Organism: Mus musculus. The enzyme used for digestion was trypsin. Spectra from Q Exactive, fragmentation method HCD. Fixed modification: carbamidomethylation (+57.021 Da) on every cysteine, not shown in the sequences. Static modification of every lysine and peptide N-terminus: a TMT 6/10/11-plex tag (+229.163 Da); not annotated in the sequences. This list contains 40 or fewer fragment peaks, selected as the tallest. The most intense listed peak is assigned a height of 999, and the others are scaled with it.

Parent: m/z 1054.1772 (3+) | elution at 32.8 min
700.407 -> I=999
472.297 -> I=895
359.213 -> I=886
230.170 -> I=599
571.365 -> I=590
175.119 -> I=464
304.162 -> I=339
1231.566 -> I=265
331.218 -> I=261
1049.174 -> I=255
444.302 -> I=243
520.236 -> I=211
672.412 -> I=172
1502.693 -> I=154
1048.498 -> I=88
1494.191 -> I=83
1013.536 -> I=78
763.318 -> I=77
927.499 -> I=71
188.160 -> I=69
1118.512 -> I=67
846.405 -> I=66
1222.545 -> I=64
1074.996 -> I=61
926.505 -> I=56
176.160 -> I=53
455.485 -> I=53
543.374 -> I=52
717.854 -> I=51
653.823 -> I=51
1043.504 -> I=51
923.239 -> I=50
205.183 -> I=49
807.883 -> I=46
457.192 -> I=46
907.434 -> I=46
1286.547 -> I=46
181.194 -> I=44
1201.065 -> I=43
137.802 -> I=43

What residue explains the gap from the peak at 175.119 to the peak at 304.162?
Measured gap 129.043 versus residue mass 129.043: a match to glutamate (E).

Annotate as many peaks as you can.
m/z 175.119: y1 +R
m/z 304.162: y2 +E
m/z 520.236: y4 +SE
m/z 763.318: y6 +NE
m/z 653.823: y9(2+) +GKE
m/z 717.854: y10(2+) +Q
m/z 846.405: y12(2+) +QE
m/z 359.213: b1 +E
m/z 472.297: b2 +L
m/z 571.365: b3 +V
m/z 700.407: b4 +E
m/z 926.505: b6 +PE
m/z 1013.536: b7 +S
m/z 1222.545: y19-NH3(2+)
m/z 331.218: a1
m/z 444.302: a2
m/z 543.374: a3
m/z 672.412: a4
m/z 1048.498: prec-NH3(3+)
m/z 457.192: int(PTEE)
m/z 230.170: cleaved tag

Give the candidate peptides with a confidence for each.
ELVEPESPTEEQEQGKENESEER (prob. 99%)

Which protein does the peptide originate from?
Smoothelin-like protein 1 (Smtnl1, Q99LM3), residues 209 to 231.

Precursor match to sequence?
Theory gives m/z 1054.1772; the error is then 0.0 ppm.